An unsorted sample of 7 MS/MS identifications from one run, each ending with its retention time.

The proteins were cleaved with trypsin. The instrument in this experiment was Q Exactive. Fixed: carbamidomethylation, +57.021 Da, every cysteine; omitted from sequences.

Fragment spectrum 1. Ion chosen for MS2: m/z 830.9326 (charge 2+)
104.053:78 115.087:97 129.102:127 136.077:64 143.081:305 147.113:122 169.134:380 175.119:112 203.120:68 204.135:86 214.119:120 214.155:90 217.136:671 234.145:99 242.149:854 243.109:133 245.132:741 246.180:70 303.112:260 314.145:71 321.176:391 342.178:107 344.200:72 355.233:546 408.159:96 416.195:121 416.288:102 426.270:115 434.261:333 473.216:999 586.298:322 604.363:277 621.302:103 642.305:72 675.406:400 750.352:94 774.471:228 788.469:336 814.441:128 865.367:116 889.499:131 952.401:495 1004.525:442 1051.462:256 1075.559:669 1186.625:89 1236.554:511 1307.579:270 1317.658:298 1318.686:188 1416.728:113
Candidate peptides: {"IMVNQADDVAGIISSK": "99%"}
Explained peaks:
104.053 78 imm. M
115.087 97 ?
129.102 127 y1-H2O
136.077 64 ?
143.081 305 ?
147.113 122 y1
169.134 380 ?
175.119 112 ?
203.120 68 ?
204.135 86 ?
214.119 120 int VN
214.155 90 ?
217.136 671 a2
234.145 99 y2
242.149 854 int AGI
243.109 133 int NQ
245.132 741 b2
246.180 70 ?
303.112 260 ?
314.145 71 int NQA
321.176 391 y3
342.178 107 int VNQ
344.200 72 b3
355.233 546 int AGII
408.159 96 ?
416.195 121 ?
416.288 102 ?
426.270 115 ?
434.261 333 y4
473.216 999 int MVNQ
586.298 322 b5
604.363 277 y6
621.302 103 ?
642.305 72 ?
675.406 400 y7
750.352 94 ?
774.471 228 y8
788.469 336 ?
814.441 128 ?
865.367 116 ?
889.499 131 y9
952.401 495 ?
1004.525 442 y10
1051.462 256 ?
1075.559 669 y11
1186.625 89 ?
1236.554 511 ?
1307.579 270 ?
1317.658 298 y13
1318.686 188 ?
1416.728 113 y14
Recorded at 122.3 min

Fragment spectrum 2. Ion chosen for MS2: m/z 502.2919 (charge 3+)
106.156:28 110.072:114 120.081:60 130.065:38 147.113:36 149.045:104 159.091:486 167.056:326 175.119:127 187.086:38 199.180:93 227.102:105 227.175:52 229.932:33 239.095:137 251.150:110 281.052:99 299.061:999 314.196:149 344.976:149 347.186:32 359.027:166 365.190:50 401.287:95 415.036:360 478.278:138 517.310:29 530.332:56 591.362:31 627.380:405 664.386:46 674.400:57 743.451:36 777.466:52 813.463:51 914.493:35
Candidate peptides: {"HLNLLTWPEILR": "99%"}
Explained peaks:
106.156 28 ?
110.072 114 imm. H
120.081 60 ?
130.065 38 ?
147.113 36 ?
149.045 104 ?
159.091 486 imm. W
167.056 326 ?
175.119 127 y1
187.086 38 ?
199.180 93 ?
227.102 105 ?
227.175 52 ?
229.932 33 ?
239.095 137 ?
251.150 110 b2
281.052 99 ?
299.061 999 ?
314.196 149 y5^2
344.976 149 ?
347.186 32 b3-H2O
359.027 166 ?
365.190 50 b3
401.287 95 y3
415.036 360 ?
478.278 138 b4
517.310 29 ?
530.332 56 y4
591.362 31 b5
627.380 405 y5
664.386 46 ?
674.400 57 b6-H2O
743.451 36 ?
777.466 52 ?
813.463 51 y6
914.493 35 ?
Recorded at 177.4 min

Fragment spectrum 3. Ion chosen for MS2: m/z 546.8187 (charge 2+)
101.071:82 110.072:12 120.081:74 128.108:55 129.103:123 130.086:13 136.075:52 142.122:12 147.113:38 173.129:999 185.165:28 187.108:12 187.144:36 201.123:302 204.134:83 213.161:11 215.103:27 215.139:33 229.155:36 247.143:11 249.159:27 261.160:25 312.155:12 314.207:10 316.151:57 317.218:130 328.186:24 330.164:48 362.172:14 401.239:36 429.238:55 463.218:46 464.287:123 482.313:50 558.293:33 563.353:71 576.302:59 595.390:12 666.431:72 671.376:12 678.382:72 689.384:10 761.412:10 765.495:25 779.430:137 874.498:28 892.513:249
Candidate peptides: {"TVLTDVFLGK": "99%"}
Explained peaks:
101.071 82 ?
110.072 12 ?
120.081 74 imm. F
128.108 55 ?
129.103 123 y1-H2O
130.086 13 y1-NH3
136.075 52 ?
142.122 12 ?
147.113 38 y1
173.129 999 a2
185.165 28 int VL-CO
187.108 12 y2-NH3
187.144 36 int LT-CO
201.123 302 b2
204.134 83 y2
213.161 11 int VL
215.103 27 int DV
215.139 33 int LT
229.155 36 ?
247.143 11 int VF
249.159 27 ?
261.160 25 int FL
312.155 12 int LTD-H2O
314.207 10 b3
316.151 57 int TDV
317.218 130 y3
328.186 24 ?
330.164 48 int LTD
362.172 14 int DVF
401.239 36 ?
429.238 55 int VLTD
463.218 46 int TDVF
464.287 123 y4
482.313 50 ?
558.293 33 ?
563.353 71 y5
576.302 59 ?
595.390 12 ?
666.431 72 ?
671.376 12 ?
678.382 72 y6
689.384 10 ?
761.412 10 y7-H2O
765.495 25 ?
779.430 137 y7
874.498 28 y8-H2O
892.513 249 y8
Recorded at 140.6 min

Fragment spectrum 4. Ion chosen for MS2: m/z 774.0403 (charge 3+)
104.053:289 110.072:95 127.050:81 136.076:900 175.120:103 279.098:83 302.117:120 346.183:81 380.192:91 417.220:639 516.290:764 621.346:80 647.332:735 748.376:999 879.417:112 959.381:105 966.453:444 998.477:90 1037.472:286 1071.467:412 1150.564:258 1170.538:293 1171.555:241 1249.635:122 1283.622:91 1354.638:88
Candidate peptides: {"GDYDGALEHLVLASMTMVANGR": "99%"}
Explained peaks:
104.053 289 imm. M
110.072 95 imm. H
127.050 81 ?
136.076 900 imm. Y
175.120 103 y1
279.098 83 int DY
302.117 120 ?
346.183 81 y3
380.192 91 int LEH
417.220 639 y4
516.290 764 y5
621.346 80 ?
647.332 735 y6
748.376 999 y7
879.417 112 y8
959.381 105 ?
966.453 444 y9
998.477 90 ?
1037.472 286 y10
1071.467 412 b10
1150.564 258 y11
1170.538 293 b11
1171.555 241 ?
1249.635 122 y12
1283.622 91 b12
1354.638 88 b13
Recorded at 232.8 min

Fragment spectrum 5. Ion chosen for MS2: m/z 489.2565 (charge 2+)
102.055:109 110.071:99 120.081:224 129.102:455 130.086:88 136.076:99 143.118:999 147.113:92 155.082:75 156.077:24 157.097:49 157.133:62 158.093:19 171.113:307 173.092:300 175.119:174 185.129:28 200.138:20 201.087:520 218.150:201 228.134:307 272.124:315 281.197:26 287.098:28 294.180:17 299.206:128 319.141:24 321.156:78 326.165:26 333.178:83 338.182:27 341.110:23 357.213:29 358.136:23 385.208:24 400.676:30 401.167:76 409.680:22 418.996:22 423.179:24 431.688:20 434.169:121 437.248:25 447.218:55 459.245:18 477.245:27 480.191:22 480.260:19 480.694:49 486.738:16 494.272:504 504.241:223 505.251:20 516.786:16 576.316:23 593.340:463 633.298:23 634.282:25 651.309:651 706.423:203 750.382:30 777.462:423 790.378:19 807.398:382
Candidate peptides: {"GIGVFGNDAK": "99%"}
Explained peaks:
102.055 109 ?
110.071 99 ?
120.081 224 imm. F
129.102 455 y1-H2O
130.086 88 y1-NH3
136.076 99 ?
143.118 999 a2
147.113 92 y1
155.082 75 ?
156.077 24 ?
157.097 49 int GV
157.133 62 ?
158.093 19 ?
171.113 307 b2
173.092 300 ?
175.119 174 ?
185.129 28 ?
200.138 20 a3
201.087 520 ?
218.150 201 y2
228.134 307 b3
272.124 315 ?
281.197 26 ?
287.098 28 int GND
294.180 17 ?
299.206 128 ?
319.141 24 int FGN
321.156 78 ?
326.165 26 ?
333.178 83 y3
338.182 27 ?
341.110 23 ?
357.213 29 ?
358.136 23 int GNDA
385.208 24 ?
400.676 30 ?
401.167 76 ?
409.680 22 ?
418.996 22 ?
423.179 24 ?
431.688 20 ?
434.169 121 int FGND
437.248 25 ?
447.218 55 y4
459.245 18 ?
477.245 27 ?
480.191 22 ?
480.260 19 ?
480.694 49 ?
486.738 16 ?
494.272 504 ?
504.241 223 y5
505.251 20 ?
516.786 16 ?
576.316 23 ?
593.340 463 ?
633.298 23 y6-H2O
634.282 25 y6-NH3
651.309 651 y6
706.423 203 ?
750.382 30 y7
777.462 423 ?
790.378 19 y8-NH3
807.398 382 y8
Likely co-fragmented peptide: AEALVGVYR (2+), giving y1 (175.119), b2 (201.087), b3 (272.124), y2 (338.182), b4 (385.208), y3 (437.248), y4 (494.272), y5 (593.340), y6 (706.423), y7 (777.462)
Recorded at 67.5 min

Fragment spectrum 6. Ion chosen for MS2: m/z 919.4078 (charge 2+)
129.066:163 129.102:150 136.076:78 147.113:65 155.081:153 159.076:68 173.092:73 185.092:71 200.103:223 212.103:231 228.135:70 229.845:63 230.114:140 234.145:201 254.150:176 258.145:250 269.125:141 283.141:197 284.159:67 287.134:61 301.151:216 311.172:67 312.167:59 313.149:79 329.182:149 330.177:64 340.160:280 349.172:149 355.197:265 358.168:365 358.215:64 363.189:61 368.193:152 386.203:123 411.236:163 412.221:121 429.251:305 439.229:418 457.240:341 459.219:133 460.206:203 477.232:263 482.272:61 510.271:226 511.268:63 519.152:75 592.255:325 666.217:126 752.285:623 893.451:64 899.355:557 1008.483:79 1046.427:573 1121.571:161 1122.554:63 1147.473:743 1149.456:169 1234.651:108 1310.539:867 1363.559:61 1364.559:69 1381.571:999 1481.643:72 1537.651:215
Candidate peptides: {"AGATGVAYTFFCDQDSK": "99%"}
Explained peaks:
129.066 163 b2
129.102 150 y1-H2O
136.076 78 imm. Y
147.113 65 y1
155.081 153 int AT-H2O
159.076 68 int TG
173.092 73 int AT
185.092 71 ?
200.103 223 b3
212.103 231 int GAT-H2O
228.135 70 int GVA
229.845 63 ?
230.114 140 int GAT
234.145 201 y2
254.150 176 ?
258.145 250 int TGV
269.125 141 ?
283.141 197 b4-H2O
284.159 67 ?
287.134 61 int GATG
301.151 216 b4
311.172 67 ?
312.167 59 ?
313.149 79 ?
329.182 149 int ATGV
330.177 64 a5
340.160 280 b5-H2O
349.172 149 y3
355.197 265 ?
358.168 365 b5
358.215 64 ?
363.189 61 ?
368.193 152 ?
386.203 123 ?
411.236 163 ?
412.221 121 ?
429.251 305 ?
439.229 418 b6-H2O
457.240 341 b6
459.219 133 y4-H2O
460.206 203 y4-NH3
477.232 263 y4
482.272 61 ?
510.271 226 b7-H2O
511.268 63 ?
519.152 75 int CDQD
592.255 325 y5
666.217 126 ?
752.285 623 y6
893.451 64 ?
899.355 557 y7
1008.483 79 ?
1046.427 573 y8
1121.571 161 ?
1122.554 63 ?
1147.473 743 y9
1149.456 169 ?
1234.651 108 ?
1310.539 867 y10
1363.559 61 y11-H2O
1364.559 69 y11-NH3
1381.571 999 y11
1481.643 72 ?
1537.651 215 y13
Recorded at 127.8 min

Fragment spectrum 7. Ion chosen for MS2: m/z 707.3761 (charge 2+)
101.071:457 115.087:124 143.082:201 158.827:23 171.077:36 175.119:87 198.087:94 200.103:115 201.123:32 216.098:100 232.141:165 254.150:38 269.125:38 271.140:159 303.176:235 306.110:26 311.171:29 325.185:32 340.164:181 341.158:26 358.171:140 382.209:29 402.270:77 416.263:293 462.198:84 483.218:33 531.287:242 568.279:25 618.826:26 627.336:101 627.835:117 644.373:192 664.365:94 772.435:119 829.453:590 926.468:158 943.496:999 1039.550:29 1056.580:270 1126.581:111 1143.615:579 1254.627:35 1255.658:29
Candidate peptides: {"AAQSLNGQLDIAGR": "99%"}
Explained peaks:
101.071 457 imm. Q
115.087 124 a2
143.082 201 b2
158.827 23 ?
171.077 36 ?
175.119 87 y1
198.087 94 int QS-H2O
200.103 115 int AQ
201.123 32 int SL
216.098 100 int QS
232.141 165 y2
254.150 38 ?
269.125 38 ?
271.140 159 b3
303.176 235 y3
306.110 26 ?
311.171 29 ?
325.185 32 ?
340.164 181 b4-H2O
341.158 26 ?
358.171 140 b4
382.209 29 ?
402.270 77 ?
416.263 293 y4
462.198 84 ?
483.218 33 ?
531.287 242 y5
568.279 25 ?
618.826 26 ?
627.336 101 ?
627.835 117 ?
644.373 192 y6
664.365 94 ?
772.435 119 y7
829.453 590 y8
926.468 158 y9-NH3
943.496 999 y9
1039.550 29 y10-NH3
1056.580 270 y10
1126.581 111 y11-NH3
1143.615 579 y11
1254.627 35 ?
1255.658 29 ?
Recorded at 79.5 min